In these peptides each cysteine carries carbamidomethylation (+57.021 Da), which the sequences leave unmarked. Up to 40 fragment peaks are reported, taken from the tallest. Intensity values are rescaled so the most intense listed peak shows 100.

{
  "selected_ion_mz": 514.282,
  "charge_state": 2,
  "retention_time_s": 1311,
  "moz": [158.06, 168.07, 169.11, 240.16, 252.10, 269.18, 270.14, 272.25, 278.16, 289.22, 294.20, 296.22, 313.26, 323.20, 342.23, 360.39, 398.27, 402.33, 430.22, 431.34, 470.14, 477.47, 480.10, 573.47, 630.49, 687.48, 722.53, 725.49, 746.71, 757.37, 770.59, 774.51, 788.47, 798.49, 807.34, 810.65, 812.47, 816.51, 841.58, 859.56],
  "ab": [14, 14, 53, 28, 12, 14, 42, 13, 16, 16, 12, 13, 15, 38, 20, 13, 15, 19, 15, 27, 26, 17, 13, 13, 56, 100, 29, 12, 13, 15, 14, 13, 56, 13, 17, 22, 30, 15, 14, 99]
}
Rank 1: APATGGAAAAAAK
Certainty: 99%
Elemental formula: C43H74N14O15
Explained intensity: 56%
Bonds covered: 8 of 12
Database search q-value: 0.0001
Neutral mass: 1026.549 Da
Residues the ladder does not order: A1-P2, A11-K13
Assigned peaks:
mz,ion
289.22,y3 +AAK
360.39,y4 +A
431.34,y5 +A
573.47,y7 +AA
630.49,y8 +G
687.48,y9 +G
788.47,y10 +T
859.56,y11 +A
169.11,b2 +AP
240.16,b3 +A
398.27,b5 +TG
272.25,y3-NH3
342.23,y4-H2O
323.20,b4-H2O
313.26,a4

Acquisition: Sampled organism(s): Leishmania donovani. Sample details: strain: HU3; material: promastigote cells; time: mid-logarithmic growth phase; medium: RPMI with 10% fetal bovine serum and hemin. The peptides come from proteins digested with trypsin. The mass spectrometer used for acquisition was LTQ Orbitrap Velos. Expect fragment mass errors of up to 0.5 m/z.